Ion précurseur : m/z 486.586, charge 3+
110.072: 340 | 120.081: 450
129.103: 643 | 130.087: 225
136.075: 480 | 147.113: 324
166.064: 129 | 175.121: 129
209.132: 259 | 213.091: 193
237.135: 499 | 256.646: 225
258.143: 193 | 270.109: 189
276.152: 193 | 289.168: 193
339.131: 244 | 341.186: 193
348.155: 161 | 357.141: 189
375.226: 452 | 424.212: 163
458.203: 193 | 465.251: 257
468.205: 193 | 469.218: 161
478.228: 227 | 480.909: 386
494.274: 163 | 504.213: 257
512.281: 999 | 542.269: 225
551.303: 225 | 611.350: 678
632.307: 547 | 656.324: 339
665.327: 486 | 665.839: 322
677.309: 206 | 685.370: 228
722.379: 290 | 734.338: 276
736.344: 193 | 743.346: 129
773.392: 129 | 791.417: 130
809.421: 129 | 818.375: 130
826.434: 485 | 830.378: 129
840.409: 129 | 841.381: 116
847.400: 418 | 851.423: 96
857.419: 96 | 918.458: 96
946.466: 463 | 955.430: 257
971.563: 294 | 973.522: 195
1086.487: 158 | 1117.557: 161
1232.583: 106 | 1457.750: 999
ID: KPDGSFSQVHVEK, 0.99
PTMs: none | Formula: C64H100N18O21 | Monoisotopic mass: 1456.7310 Da | Protein's organism: Cyprinus carpio | Neutral mass: 1456.736 Da | Stretches of unproven order: G4-S5, S7-Q8
Matched peaks: 110.072 imm H; 120.081 imm F; 129.103 y1-H2O+; 130.087 y1-NH3+; 147.113 y1+; 209.132 b2-NH3+; 237.135 int. VH; 256.646 y4++; 258.143 y2-H2O+; 270.109 int. PDG; 276.152 y2+; 341.186 b3+; 357.141 int. PDGS; 375.226 y3+; 468.205 b5-NH3+; 480.909 parent-NH3+++; 494.274 y4-H2O+; 504.213 int. PDGSF; 512.281 y4+; 542.269 b10++; 611.350 y5+; 632.307 b6+; 656.324 b12++; 665.327 y12++; 722.379 y6-NH3+; 809.421 y7-NH3+; 826.434 y7+; 830.378 b8-NH3+; 847.400 b8+; 946.466 b9+; 973.522 y8+; 1117.557 y10+; 1232.583 y11+; 1457.750 parent+

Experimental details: Material from Cyprinus carpio was analysed. The sample: material: skin mucus; treatment: Ichthyophthirius multifiliis exposure by cohabitation; time: 1 day post-exposure; group: exposed 1 day. Digestion enzyme: trypsin. These spectra were measured on TripleTOF 5600.